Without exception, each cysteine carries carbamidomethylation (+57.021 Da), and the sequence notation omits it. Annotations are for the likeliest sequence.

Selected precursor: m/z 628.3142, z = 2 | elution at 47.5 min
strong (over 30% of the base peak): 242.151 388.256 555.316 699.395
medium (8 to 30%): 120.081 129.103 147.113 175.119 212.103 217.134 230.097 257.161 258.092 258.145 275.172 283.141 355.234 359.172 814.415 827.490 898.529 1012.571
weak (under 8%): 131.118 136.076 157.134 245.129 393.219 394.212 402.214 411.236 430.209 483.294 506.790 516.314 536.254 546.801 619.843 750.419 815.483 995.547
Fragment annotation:
814.42,y7
536.25,y9 2+
750.42,y7-CH4SO
157.13,a2
Best candidate: LAPCPLTM[Oxidation]HIS (low, 50%)
Precursor neutral mass: 1254.614 Da

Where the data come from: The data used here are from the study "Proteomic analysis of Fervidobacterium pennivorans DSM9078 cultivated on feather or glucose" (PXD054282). This sample is of Fervidobacterium pennivorans DSM 9078 origin. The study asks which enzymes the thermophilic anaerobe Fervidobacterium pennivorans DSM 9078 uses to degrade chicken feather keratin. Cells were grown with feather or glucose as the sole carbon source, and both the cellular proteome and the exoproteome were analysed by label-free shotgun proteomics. The digest was prepared with trypsin. MS instrument: Orbitrap Exploris 480.